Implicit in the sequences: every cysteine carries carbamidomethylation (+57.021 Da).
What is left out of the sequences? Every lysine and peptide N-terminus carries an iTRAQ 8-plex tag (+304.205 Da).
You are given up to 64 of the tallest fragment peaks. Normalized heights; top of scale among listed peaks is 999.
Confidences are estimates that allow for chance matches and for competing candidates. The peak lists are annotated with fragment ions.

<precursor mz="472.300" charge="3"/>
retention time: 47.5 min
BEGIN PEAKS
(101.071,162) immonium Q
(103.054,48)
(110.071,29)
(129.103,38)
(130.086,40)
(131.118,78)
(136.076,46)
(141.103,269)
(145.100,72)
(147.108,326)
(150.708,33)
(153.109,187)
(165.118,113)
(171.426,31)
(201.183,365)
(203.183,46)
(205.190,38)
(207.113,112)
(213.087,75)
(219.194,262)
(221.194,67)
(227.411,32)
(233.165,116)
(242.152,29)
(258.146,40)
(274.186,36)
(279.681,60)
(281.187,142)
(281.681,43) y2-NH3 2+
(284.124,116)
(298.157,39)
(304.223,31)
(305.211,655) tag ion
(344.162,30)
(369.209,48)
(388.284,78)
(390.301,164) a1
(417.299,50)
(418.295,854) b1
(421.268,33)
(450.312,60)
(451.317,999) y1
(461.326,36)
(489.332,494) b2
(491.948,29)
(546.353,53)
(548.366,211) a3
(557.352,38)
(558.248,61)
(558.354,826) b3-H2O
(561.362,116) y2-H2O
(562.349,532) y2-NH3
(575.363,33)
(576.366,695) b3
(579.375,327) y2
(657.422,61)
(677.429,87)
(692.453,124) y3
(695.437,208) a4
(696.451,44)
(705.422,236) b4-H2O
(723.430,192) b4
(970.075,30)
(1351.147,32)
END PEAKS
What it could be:
1. IASFLQK (firm)
Molecular formula: C52[13C]14H111N15[15N]2O16
Theoretical neutral mass: 1413.8805 Da
Measured neutral mass: 1413.878 Da
Stretches of unproven order: none

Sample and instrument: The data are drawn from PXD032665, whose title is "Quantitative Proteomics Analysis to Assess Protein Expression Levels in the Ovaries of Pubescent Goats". Taxon: Capra hircus. Sample details: strain: Anhui white goat; material: ovary; itraq mix: prepubertal and pubertal ovaries. Cleaved with trypsin. What were the spectra measured on? Q Exactive HF.